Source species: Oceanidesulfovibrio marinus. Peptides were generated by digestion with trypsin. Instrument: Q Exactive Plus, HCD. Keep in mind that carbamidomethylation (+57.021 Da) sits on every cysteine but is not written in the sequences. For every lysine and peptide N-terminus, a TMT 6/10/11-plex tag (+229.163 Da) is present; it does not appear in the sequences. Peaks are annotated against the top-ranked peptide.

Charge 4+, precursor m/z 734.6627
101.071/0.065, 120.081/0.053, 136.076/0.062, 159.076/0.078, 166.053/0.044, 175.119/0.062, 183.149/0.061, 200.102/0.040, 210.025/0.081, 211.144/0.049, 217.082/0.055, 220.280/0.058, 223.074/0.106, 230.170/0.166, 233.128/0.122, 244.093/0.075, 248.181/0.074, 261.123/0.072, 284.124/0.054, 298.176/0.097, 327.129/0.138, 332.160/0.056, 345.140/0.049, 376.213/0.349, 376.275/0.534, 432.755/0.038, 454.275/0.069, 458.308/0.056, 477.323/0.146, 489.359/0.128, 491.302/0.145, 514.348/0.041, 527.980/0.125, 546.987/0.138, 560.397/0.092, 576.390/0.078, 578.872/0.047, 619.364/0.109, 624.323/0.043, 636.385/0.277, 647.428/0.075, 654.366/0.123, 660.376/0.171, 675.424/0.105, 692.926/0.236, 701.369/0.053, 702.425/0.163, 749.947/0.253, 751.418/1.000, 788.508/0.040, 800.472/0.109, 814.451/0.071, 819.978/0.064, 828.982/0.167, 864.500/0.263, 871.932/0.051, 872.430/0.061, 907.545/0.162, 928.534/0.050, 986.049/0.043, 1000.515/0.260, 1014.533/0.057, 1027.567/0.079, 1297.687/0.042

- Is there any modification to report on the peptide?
  No, none.

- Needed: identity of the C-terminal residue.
  Lysine (K).

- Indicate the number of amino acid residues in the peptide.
  Its length is 20 residues.

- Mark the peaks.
  376.275 -> y1 +K; 491.302 -> y2 +D; 654.366 -> y3 +Y; 751.418 -> y4 +P; 376.213 -> y4++; 864.500 -> y5 +L; 432.755 -> y5++; 514.348 -> b5++; 578.872 -> b6++ +E; 636.385 -> b7++ +D; 692.926 -> b8++ +L; 749.947 -> b9++ +N; 800.472 -> b10++ +T; 828.982 -> b11++ +G; 928.534 -> b13++ +AQ; 986.049 -> b14++ +D; 819.978 -> b11-H2O++; 1027.567 -> b15-H2O++; 159.076 -> TG internal; 183.149 -> LP-CO internal; 200.102 -> AQ internal; 211.144 -> LP internal; 217.082 -> DT internal; 233.128 -> PY-CO internal; 244.093 -> QD internal; 261.123 -> PY internal; 327.129 -> QDT-H2O internal; 345.140 -> QDT internal; 101.071 -> imm(Q); 136.076 -> imm(Y); 230.170 -> intact tag

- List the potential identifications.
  {"KEVLVEDLNTGAQDTLPYDK": "99%"}
Likely also present: VEDQIGEPLSPYAVTK, charge 3, m/z 735.41; its peaks: 477.323 -> y2; 576.390 -> y3; 647.428 -> y4; 701.369 -> b4; 814.451 -> b5; 907.545 -> y6; 1000.515 -> b7; 1297.687 -> b10